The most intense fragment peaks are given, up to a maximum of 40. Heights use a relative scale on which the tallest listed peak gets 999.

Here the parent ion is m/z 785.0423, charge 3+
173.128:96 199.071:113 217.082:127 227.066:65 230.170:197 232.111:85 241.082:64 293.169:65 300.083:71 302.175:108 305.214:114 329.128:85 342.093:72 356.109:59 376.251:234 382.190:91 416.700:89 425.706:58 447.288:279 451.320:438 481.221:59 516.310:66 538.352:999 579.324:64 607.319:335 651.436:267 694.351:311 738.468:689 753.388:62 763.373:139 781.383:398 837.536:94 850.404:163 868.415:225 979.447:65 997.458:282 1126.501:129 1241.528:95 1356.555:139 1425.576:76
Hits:
1. (tmtpro)-AAC(cam)SSSEEDDC(cam)VSLSK(tmtpro) - 99%
Elemental formula: C82[13C]14H159N21[15N]4O38S2
Error: -0.8 ppm
Intensity explained: 80%
Bonds covered: 15 of 15
Taxon: Homo sapiens
Order taken from the database: none
Interpreted peaks: 199.071 -> int SE-H2O | 217.082 -> int SE | 305.214 -> whole tag | 376.251 -> b1 | 447.288 -> b2 | 451.320 -> y1 | 538.352 -> y2 | 579.324 -> a3 | 607.319 -> b3 | 651.436 -> y3 | 694.351 -> b4 | 738.468 -> y4 | 753.388 -> a5 | 763.373 -> b5-H2O | 781.383 -> b5 | 837.536 -> y5 | 850.404 -> b6-H2O | 868.415 -> b6 | 979.447 -> b7-H2O | 997.458 -> b7 | 1126.501 -> b8 | 1241.528 -> b9 | 1356.555 -> b10

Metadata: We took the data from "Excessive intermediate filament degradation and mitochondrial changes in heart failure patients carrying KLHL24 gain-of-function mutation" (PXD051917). The sample under study is from Homo sapiens. Protein cleavage by trypsin. Instrument = Orbitrap Exploris 480; fragmentation = HCD.